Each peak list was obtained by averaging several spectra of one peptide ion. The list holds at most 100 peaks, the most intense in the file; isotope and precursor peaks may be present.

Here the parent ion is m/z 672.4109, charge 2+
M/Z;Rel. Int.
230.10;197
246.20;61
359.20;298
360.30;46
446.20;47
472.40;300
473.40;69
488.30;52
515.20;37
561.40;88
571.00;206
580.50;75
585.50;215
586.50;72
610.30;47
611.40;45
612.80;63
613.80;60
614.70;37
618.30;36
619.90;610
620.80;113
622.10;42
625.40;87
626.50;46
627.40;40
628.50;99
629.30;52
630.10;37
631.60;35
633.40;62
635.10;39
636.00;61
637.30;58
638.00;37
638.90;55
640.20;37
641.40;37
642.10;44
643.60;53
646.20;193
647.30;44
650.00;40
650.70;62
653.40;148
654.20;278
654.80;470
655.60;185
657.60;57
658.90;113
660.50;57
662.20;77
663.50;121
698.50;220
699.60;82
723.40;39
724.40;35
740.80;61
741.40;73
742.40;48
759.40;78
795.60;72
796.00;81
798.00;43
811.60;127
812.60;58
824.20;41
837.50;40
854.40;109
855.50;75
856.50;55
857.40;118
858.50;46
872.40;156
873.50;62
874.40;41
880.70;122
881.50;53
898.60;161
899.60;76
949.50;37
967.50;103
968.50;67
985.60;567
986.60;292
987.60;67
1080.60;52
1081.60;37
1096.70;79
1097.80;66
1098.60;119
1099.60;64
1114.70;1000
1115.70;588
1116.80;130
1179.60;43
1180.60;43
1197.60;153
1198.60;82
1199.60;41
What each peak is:
mz,ion
246.20,y2
472.40,y4
585.50,y5
698.50,y6
811.60,y7
898.60,y8
985.60,y9
1114.70,y10
230.10,b2
446.20,b4
646.20,b6
759.40,b7
872.40,b8
1098.60,b10
1197.60,b11
880.70,y8-H2O
1096.70,y10-H2O
515.20,b5-H2O
741.40,b7-H2O
854.40,b8-H2O
967.50,b9-H2O
1080.60,b10-H2O
1179.60,b11-H2O
1180.60,b11-NH3
618.30,a6
359.20,y3 or b3
663.50,precursor-H2O²⁺
473.40,y4 isotope
586.50,y5 isotope
647.30,b6 isotope
699.60,y6 isotope
812.60,y7 isotope
873.50,b8 isotope
899.60,y8 isotope
986.60,y9 isotope
1097.80,y10-H2O isotope
1099.60,b10 isotope
1115.70,y10 isotope
1198.60,b11 isotope
Putative IDs:
- TQESSLLLLLVK [almost certain]
Explained intensity: 55%; Backbone bonds with an ion: 9 of 11; Order not fixed by the main ion series: T1-Q2

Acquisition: The sample material stems from Rattus norvegicus. Precursors were fragmented using CID. Expect fragment mass errors of up to 0.5 m/z.